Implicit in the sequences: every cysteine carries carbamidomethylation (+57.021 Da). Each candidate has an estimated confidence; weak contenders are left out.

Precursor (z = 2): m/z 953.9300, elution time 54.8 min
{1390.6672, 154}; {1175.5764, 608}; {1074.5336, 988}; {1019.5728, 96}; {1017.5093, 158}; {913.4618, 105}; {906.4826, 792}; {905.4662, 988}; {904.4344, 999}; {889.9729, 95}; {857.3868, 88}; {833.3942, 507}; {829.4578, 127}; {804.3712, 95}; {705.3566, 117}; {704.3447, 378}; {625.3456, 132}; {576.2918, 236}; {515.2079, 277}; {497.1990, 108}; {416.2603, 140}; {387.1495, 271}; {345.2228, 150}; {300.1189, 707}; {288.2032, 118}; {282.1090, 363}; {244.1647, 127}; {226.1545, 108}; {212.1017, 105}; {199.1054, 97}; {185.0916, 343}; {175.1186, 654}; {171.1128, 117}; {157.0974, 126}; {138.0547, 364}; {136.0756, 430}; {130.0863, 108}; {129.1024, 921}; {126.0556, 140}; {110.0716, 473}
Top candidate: TDPSDSQTGLAEQCAGIR picked at isotope +1
Confidence: 0.90
Modified residues: only the fixed ones; Intensity explained: 52%; Source protein: Cyclin-dependent kinase inhibitor 1B (CDKN1B, P46527); Residues: 135-152; Protein's organism: Homo sapiens; Measured neutral mass: 1905.845 Da (M+1 peak); Residues the ladder does not order: T1-D5, S6-Q7
Fragment ions:
175.1186	y1
282.1090	internal DPS-H2O
288.2032	y2
300.1189	internal DPS
345.2228	y3
387.1495	internal PSDS
416.2603	y4
515.2079	internal PSDSQ
576.2918	y5
704.3447	y6
833.3942	y7
904.4344	y8
1017.5093	y9
1074.5336	y10
1175.5764	y11
1390.6672	y13

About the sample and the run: The sample was obtained from Homo sapiens. The sample: material: primary fibroblasts; treatment: interleukin 1-beta; extract: cytoplasmic fraction; method: Q Exactive, data-dependent, label-free. The proteins were cleaved with trypsin. Fragmentation was carried out by HCD.